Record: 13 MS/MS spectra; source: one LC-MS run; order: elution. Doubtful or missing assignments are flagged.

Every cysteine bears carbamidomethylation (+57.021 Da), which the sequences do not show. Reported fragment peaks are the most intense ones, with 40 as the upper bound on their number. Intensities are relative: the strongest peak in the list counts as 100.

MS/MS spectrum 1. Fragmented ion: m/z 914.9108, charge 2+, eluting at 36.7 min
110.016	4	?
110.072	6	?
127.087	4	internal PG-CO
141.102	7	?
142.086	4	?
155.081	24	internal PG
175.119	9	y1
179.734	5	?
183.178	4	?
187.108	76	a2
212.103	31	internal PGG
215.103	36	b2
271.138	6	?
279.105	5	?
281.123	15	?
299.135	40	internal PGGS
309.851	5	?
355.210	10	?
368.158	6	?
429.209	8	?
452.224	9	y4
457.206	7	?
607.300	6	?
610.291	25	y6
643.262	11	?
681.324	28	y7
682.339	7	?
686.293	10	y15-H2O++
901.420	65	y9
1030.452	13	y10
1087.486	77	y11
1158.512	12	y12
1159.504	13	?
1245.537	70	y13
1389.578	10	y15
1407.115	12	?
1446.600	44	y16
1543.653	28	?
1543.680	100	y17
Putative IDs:
#1 DVAPGGSSAGEGYAGTGGYR - 0.99
Mods: none; Elemental formula: C76H113N23O30; Calculated monoisotopic mass: 1827.8024 Da; Cleavages seen: 13 of 19; Stretches of unproven order: D1-V2, G6-S7, G12-Y13, G15-T16, G17-Y19

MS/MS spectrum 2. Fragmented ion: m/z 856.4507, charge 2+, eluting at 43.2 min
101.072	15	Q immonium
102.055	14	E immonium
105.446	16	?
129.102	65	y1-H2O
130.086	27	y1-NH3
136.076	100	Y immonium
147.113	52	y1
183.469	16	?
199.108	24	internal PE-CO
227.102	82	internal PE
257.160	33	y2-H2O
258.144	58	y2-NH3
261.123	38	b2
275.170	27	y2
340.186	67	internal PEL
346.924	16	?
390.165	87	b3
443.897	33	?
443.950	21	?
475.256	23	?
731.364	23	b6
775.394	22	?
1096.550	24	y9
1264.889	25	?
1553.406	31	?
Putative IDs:
#1 YPELIDKNTSYIQK - 0.90
Mods: none; Elemental formula: C78H122N18O25; Calculated monoisotopic mass: 1710.8829 Da; Cleavages seen: 6 of 13; Stretches of unproven order: Y1-P2, K7-I12

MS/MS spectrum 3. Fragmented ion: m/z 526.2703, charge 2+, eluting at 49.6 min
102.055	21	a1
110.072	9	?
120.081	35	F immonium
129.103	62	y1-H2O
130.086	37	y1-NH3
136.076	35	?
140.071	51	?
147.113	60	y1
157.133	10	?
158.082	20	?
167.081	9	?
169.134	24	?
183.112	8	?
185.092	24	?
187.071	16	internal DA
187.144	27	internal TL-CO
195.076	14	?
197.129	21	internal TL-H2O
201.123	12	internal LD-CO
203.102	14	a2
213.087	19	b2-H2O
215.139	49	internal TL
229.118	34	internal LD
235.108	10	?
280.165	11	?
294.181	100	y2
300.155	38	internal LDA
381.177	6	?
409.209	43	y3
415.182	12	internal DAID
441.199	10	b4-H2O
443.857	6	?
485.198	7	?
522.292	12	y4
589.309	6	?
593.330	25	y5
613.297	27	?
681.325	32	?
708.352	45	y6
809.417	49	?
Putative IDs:
#1 ETLDAIDFK - 0.99
Mods: none; Elemental formula: C47H74N10O17; Calculated monoisotopic mass: 1050.5233 Da; Cleavages seen: 6 of 8; Stretches of unproven order: E1-L3

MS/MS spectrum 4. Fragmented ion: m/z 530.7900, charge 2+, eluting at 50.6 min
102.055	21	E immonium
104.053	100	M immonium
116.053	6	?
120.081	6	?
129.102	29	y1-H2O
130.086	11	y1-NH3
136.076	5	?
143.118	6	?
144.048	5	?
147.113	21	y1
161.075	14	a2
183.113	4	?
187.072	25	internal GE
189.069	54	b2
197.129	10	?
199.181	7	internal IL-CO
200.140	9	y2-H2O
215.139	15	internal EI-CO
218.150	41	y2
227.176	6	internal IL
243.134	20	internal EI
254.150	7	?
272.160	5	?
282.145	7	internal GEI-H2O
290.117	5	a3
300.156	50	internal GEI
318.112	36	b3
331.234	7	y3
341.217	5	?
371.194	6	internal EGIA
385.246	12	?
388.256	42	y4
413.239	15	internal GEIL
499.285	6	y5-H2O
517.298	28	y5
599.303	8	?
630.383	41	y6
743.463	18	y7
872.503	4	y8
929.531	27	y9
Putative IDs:
#1 MGEILEGIAK - 0.99
Mods: none; Elemental formula: C46H81N11O15S; Calculated monoisotopic mass: 1059.5634 Da; Cleavages seen: 9 of 9; Stretches of unproven order: none

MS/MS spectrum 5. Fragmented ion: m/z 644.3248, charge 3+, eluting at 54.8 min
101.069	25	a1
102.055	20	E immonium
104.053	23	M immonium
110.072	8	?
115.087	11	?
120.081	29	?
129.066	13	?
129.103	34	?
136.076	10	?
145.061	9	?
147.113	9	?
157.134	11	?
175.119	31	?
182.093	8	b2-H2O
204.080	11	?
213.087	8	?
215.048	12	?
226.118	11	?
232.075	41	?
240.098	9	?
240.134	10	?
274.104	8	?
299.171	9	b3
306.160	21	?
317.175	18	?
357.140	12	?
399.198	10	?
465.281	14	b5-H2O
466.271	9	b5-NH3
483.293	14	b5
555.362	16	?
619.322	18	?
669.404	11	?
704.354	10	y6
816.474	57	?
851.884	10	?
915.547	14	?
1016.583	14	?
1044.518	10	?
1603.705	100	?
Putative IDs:
#1 QAVLAMQQELDSNENKL - 0.60

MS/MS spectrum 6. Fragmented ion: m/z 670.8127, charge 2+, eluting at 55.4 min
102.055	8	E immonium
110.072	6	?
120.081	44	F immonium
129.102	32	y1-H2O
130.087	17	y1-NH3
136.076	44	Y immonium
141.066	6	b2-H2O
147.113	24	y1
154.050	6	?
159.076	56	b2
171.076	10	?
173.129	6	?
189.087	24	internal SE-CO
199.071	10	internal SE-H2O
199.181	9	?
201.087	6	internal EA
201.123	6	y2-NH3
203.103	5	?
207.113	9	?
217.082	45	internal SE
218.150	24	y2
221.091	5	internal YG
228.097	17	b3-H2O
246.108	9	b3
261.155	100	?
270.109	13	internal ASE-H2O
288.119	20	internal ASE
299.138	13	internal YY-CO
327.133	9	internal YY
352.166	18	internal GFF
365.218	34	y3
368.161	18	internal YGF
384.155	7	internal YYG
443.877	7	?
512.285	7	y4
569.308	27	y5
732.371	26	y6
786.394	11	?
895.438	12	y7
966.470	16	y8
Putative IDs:
#1 SASEAYYGFFAK - 0.99
Mods: none; Elemental formula: C64H85N13O19; Calculated monoisotopic mass: 1339.6085 Da; Cleavages seen: 10 of 11; Stretches of unproven order: S1-A2

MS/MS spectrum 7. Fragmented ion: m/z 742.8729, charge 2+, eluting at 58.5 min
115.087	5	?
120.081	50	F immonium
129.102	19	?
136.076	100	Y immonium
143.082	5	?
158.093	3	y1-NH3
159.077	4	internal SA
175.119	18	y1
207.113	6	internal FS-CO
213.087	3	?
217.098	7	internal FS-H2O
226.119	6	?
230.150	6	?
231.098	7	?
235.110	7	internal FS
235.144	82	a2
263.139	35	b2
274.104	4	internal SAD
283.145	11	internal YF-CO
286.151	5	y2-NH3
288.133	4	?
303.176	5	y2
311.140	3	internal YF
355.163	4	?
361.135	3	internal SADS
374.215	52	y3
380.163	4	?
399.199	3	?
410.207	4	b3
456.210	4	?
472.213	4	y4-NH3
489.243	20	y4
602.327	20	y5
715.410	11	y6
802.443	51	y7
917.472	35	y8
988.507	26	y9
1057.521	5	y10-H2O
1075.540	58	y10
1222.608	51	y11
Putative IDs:
#1 VYFSADSLIDAQR - 0.99
Mods: none; Elemental formula: C66H101N17O22; Calculated monoisotopic mass: 1483.7307 Da; Cleavages seen: 11 of 12; Stretches of unproven order: V1-Y2

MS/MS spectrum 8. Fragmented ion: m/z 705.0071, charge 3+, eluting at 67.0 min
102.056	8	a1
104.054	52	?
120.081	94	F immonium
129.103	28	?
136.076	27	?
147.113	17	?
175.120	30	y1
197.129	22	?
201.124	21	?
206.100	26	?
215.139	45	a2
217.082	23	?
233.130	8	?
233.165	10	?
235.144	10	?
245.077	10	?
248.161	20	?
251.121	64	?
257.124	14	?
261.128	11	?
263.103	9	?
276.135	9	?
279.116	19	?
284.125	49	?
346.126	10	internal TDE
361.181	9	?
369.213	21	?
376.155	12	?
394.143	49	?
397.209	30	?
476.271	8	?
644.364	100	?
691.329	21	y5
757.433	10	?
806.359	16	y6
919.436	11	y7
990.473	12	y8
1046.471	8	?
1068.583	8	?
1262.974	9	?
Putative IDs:
#1 EITDELFQFAIDCNNKR - 0.90
Mods: only the fixed ones; Elemental formula: C91H141N25O31S; Calculated monoisotopic mass: 2111.9946 Da; Cleavages seen: 5 of 16; Stretches of unproven order: E1-F9, C13-K16

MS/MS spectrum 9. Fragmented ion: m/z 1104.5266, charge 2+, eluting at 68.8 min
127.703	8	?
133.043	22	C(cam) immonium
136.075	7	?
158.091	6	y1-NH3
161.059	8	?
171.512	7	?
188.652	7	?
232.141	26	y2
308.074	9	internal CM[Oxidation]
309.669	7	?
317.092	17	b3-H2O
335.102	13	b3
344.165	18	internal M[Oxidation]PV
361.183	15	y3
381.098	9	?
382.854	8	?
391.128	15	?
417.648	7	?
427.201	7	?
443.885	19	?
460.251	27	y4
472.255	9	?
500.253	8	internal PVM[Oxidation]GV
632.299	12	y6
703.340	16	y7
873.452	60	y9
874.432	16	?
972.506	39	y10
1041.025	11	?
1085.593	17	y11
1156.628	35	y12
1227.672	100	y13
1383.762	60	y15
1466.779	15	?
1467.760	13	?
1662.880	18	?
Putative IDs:
#1 SSCM[Oxidation]PVM[Oxidation]GVAAIVGLAGDVEGR - 0.99
Mods: oxidation on M4 and oxidation on M7; Elemental formula: C90H154N26O32S3; Calculated monoisotopic mass: 2207.0385 Da; Cleavages seen: 12 of 21; Stretches of unproven order: S1-C3, M4-M7, G8-V9, G14-L15, G17-D18, G21-R22

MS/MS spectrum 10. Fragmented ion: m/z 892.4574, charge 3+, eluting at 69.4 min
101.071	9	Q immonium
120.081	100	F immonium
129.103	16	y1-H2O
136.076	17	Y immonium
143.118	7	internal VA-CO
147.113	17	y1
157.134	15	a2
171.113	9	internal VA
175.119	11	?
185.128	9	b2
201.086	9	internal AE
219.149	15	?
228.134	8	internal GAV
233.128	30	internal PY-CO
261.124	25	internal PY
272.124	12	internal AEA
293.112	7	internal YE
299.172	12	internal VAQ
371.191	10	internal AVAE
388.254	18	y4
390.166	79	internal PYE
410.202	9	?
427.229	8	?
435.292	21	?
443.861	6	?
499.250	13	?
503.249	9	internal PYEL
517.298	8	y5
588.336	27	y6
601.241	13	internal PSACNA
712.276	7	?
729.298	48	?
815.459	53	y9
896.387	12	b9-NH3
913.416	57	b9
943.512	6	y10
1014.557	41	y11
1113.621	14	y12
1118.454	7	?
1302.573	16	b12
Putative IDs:
#1 LAPSACNAQPYELFVAQGAVAEAVAK - 0.90
Mods: only the fixed ones; Elemental formula: C119H187N31O37S; Calculated monoisotopic mass: 2674.3425 Da; Cleavages seen: 11 of 25; Stretches of unproven order: L1-A2, P3-Q9, P10-E12, L13-F14, G18-V20, A23-A25

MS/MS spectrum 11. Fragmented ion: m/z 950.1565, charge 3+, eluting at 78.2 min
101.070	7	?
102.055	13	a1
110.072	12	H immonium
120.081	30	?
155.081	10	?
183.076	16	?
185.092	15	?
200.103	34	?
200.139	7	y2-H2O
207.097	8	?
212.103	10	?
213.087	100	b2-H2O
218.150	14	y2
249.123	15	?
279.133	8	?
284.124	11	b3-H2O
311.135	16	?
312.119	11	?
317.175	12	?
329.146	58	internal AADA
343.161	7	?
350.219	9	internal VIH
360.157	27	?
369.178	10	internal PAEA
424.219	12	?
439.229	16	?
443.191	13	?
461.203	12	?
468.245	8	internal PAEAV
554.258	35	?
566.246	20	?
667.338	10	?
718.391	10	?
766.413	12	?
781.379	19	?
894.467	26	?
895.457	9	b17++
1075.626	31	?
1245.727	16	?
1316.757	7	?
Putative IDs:
#1 ETASNPAEAVIHVVAWNDAADALTAIAK - 0.60

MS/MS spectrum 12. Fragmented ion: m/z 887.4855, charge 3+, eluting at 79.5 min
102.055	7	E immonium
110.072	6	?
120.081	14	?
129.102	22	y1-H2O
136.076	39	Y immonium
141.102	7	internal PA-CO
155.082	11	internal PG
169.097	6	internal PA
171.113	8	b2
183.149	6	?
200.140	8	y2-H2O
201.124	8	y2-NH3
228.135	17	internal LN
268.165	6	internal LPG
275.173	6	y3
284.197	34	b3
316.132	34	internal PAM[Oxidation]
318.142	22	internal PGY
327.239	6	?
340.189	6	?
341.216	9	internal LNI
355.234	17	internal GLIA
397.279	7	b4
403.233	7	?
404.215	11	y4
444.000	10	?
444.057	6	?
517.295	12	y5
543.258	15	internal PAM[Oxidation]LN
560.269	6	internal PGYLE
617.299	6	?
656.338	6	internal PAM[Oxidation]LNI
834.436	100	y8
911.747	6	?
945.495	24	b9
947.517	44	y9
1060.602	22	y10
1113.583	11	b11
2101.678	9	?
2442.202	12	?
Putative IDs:
#1 IGLIAGQEYPAM[Oxidation]LNIILPGYLEGAK - 0.90
Mods: oxidation on M12; Elemental formula: C123H198N28O35S; Calculated monoisotopic mass: 2659.4295 Da; Cleavages seen: 11 of 24; Stretches of unproven order: I1-G2, A5-Y9, P10-A11, M12-I15, P18-Y20, G23-K25

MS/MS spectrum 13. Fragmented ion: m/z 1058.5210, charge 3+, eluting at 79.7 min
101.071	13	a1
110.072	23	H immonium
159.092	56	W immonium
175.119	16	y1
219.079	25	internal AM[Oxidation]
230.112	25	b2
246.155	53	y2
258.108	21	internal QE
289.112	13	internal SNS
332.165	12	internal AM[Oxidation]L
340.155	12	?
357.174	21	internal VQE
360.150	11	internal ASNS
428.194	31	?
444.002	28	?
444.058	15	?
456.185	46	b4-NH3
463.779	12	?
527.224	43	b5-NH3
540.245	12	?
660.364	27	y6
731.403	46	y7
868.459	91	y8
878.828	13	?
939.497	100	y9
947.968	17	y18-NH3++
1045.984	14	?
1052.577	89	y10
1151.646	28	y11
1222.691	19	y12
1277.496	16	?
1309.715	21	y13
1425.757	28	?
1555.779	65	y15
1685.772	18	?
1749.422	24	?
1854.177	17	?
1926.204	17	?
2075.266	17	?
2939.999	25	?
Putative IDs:
#1 QTGWAM[Oxidation]LASNSVQEVMDSAVIAHAATLEAR - 0.85
Mods: oxidation on M6; Elemental formula: C134H217N39O46S2; Calculated monoisotopic mass: 3172.5281 Da; Cleavages seen: 12 of 29; Stretches of unproven order: Q1-T2, G3-V15, M16-D17, A25-E28

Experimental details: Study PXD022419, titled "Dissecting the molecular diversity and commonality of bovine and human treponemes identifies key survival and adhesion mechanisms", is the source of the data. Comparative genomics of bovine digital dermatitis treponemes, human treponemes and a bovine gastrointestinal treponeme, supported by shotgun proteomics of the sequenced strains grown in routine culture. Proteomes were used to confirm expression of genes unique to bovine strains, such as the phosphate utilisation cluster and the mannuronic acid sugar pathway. Experimental condition: material: cell pellet. For digestion, trypsin was used. Instrument for these spectra: Q Exactive.